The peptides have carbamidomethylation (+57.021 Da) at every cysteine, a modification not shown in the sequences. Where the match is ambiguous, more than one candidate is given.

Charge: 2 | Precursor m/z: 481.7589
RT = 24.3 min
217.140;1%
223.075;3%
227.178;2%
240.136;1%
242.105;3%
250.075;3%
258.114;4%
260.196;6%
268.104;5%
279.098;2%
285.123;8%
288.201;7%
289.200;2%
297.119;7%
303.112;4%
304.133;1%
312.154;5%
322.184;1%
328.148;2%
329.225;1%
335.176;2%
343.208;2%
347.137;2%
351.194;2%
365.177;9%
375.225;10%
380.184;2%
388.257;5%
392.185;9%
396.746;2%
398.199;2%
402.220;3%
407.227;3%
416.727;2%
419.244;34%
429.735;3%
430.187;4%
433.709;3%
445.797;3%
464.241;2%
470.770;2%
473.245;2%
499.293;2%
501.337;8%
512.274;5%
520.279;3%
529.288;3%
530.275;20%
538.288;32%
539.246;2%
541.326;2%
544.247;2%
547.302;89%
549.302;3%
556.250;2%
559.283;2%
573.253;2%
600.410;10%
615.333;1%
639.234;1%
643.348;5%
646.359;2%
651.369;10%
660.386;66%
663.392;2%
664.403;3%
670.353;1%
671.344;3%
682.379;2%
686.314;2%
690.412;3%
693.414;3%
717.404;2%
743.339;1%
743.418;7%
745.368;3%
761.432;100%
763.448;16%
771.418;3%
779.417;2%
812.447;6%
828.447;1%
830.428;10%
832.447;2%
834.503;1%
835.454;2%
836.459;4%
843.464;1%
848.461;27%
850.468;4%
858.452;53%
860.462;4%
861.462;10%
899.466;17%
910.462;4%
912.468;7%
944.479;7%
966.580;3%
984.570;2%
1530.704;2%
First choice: NSTIQMIR, probability 99%
Modifications: none
Chemical formula: C39H71N13O13S
Monoisotopic mass: 961.5015 Da
Mass error: +1.8 ppm
Cleavages seen: 6 of 7
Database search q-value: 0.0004
Protein: Uncharacterized protein (SAMN05444388_11058, A0A1M5SMG5)
Protein positions: 122-129
Species: Flavobacterium johnsoniae
Stretches of unproven order: I7-R8
Peak identities: b3-H2O 285.123; y2 288.201; y5-NH3^2+ 322.184; b4-H2O 398.199; y3-NH3 402.220; y3 419.244; prec-NH3^2+ 473.245; y4-H2O 529.288; y4-NH3 530.275; y4 547.302; y5 660.386; y6-H2O 743.418; y6 761.432; y7 848.461

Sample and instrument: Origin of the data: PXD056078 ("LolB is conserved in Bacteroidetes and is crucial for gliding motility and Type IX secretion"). Taxonomy: Flavobacterium johnsoniae. Protease used: trypsin. Source instrument: timsTOF Pro.